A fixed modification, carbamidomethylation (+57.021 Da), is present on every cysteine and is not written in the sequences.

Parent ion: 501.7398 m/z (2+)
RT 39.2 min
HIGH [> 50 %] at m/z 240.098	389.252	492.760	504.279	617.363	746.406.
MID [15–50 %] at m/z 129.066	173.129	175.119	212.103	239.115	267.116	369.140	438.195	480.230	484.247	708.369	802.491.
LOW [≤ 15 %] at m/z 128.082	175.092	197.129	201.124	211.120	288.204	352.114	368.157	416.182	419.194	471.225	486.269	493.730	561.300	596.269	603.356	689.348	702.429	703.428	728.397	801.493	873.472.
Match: MYFTSPTR
Estimated confidence: 90%
Modified residues: none
Explained intensity: 9%
Cleavages seen: 3 of 7
Measured neutral mass: 1001.465 Da
Peak annotations: {"175.12": "y1", "267.12": "a2", "561.30": "y5", "708.37": "y6"}

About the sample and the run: Biological source: Moorella thermoacetica ATCC 39073. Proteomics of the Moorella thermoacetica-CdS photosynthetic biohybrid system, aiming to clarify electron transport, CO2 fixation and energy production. Conditions of this sample: strain: ATCC 39073. Cleavage enzyme: trypsin. Acquisition details: instrument Orbitrap Fusion Lumos, fragmentation HCD.